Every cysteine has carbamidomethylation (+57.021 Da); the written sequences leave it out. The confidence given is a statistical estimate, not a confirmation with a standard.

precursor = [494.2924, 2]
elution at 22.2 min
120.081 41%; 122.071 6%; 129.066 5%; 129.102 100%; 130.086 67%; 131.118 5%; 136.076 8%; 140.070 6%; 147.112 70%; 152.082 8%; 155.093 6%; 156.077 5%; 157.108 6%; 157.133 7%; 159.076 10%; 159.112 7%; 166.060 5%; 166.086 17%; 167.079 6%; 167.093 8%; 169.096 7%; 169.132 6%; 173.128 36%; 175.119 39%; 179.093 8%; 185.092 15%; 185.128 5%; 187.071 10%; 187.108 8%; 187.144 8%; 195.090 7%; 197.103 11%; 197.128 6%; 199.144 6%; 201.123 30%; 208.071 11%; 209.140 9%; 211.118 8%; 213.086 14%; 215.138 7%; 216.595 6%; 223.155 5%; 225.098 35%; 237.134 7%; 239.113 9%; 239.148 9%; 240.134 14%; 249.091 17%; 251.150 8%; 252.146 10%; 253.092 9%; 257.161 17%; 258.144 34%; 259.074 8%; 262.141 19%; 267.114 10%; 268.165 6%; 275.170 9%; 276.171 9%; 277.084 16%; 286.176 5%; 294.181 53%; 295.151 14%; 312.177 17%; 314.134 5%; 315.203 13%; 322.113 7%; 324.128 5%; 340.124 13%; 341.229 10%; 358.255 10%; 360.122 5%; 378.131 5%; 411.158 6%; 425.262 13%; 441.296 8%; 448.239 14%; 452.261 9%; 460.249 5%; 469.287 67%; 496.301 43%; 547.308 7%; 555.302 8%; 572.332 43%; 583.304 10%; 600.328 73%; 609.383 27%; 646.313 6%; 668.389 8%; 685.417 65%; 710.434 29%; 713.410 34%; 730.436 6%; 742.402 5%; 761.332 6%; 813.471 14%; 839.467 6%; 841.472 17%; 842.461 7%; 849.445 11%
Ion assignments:
y1 +K	147.112
y2 +Q	275.170
b3 +RAL	341.229
b4 +Q	469.287
b5 +M	600.328
b6 +L	713.410
b7 +Q	841.472
y1-H2O	129.102
y1-NH3	130.086
y2-H2O	257.161
y2-NH3	258.144
b2-NH3	211.118
b4-NH3	452.261
b5-NH3	583.304
a4	441.296
a5	572.332
a6	685.417
a7	813.471
Match: RALQMLQK, probability 0.99
Monoisotopic mass: 986.5695 Da
Mass error: +0.7 ppm
Share of listed intensity explained: 41%
Observed mass: 986.570 Da
Order not shown by the fragments: R1-L3
Further peaks fit a co-eluting peptide: M(ox)ETIAIHR (2+), giving y1 175.119, b2 277.084, y2 312.177, b3 378.131, y3 425.262, y4 496.301, y5 609.383, y6 710.434, y7 839.467

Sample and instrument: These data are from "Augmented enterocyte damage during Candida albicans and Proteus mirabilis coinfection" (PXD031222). Species listed for the study: Candida albicans and Proteus mirabilis HI4320. Sample details: strain: HI4320; medium: KBM cell culture medium; treatment: none (unconditioned medium); time: 5 h. Proteins were digested with trypsin. The spectra were recorded on Q Exactive HF.